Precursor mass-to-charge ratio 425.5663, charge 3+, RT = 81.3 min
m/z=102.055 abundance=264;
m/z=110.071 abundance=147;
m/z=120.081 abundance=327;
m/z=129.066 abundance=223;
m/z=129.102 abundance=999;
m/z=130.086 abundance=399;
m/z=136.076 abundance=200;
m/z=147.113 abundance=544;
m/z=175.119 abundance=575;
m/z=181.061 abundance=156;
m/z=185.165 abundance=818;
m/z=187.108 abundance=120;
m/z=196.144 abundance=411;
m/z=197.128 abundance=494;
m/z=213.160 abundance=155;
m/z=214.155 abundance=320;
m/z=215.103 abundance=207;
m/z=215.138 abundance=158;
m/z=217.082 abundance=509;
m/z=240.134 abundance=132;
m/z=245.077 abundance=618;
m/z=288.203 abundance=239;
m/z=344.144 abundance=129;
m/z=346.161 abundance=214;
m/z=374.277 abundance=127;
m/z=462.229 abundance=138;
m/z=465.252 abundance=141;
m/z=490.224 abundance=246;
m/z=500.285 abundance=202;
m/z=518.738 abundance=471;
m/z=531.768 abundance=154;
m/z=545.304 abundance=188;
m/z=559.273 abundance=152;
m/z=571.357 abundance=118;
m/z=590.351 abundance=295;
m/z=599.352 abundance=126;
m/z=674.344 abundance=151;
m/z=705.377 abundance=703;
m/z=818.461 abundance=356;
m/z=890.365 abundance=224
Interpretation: IVDEIDSEKVK
Reliability: 99%
Other candidates: none in contention
Precursor mass error: +0.4 ppm
Protein: Dynein axonemal heavy chain 8 (DNAH8, Q96JB1)
Residues: 3133-3143
Neutral mass: 1273.677 Da
Residues whose order the peaks leave open: I1-V2, D3-E4, S7-E8, K9-V10
Peaks accounted for: y1-H2O 129.102; a2 185.165; y6 705.377; y1 147.113; y1-NH3 130.086; y7 818.461; y5 590.351; immonium E 102.055; b2 213.160; y9 2+ 531.768; y8-H2O 2+ 465.252; int(VDE) 344.144; y3 374.277

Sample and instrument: Source species: Homo sapiens. Experimental condition: material: ejaculated spermatozoa. The proteins had been digested by trypsin. The fragments were produced by HCD.